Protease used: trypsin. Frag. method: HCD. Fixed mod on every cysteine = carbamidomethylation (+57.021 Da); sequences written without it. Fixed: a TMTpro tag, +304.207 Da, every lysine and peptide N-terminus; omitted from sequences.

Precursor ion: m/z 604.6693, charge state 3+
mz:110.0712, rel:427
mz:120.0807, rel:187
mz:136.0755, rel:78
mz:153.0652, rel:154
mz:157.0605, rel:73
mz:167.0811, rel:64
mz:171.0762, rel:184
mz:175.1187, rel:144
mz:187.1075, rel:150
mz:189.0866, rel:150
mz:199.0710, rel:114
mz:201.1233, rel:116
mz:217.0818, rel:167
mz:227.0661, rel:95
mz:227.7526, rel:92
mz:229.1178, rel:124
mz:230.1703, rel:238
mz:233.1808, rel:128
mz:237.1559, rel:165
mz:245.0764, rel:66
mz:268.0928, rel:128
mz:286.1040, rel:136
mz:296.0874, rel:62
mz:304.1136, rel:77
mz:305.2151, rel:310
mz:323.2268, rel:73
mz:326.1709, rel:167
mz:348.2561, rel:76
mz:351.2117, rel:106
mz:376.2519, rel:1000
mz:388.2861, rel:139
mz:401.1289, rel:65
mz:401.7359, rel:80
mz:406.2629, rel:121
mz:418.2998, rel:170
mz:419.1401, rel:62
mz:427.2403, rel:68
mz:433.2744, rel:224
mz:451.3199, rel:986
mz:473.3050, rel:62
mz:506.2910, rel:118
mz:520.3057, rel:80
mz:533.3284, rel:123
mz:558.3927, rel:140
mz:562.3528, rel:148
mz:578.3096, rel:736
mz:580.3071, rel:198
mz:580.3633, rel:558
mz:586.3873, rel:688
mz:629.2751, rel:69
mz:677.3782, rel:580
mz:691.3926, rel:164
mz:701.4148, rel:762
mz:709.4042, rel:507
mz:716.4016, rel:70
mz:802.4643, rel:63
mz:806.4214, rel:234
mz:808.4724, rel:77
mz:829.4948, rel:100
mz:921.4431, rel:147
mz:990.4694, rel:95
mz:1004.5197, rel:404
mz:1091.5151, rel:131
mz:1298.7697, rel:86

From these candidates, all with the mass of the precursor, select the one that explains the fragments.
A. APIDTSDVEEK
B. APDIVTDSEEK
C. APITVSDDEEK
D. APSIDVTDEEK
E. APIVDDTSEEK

Candidate A, APIDTSDVEEK. Series b and y, matched ions: 10 for A, 6 for B, 6 for C, 5 for D and 6 for E.

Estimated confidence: 99%
Ion assignments: 451.3199: y1, 580.3633: y2, 709.4042: y3, 808.4724: y4, 376.2519: b1, 473.3050: b2, 586.3873: b3, 701.4148: b4, 802.4643: b5, 1004.5197: b7, 562.3528: y2-H2O, 691.3926: y3-H2O, 348.2561: a1, 558.3927: a3, 171.0762: int. TS-H2O, 189.0866: int. TS, 199.0710: int. DT-H2O, 201.1233: int. ID-CO, 217.0818: int. DT, 229.1178: int. ID, 286.1040: int. DTS-H2O, 304.1136: int. DTS, 326.1709: int. PID, 419.1401: int. DTSD, 629.2751: int. PIDTSD, 305.2151: whole tag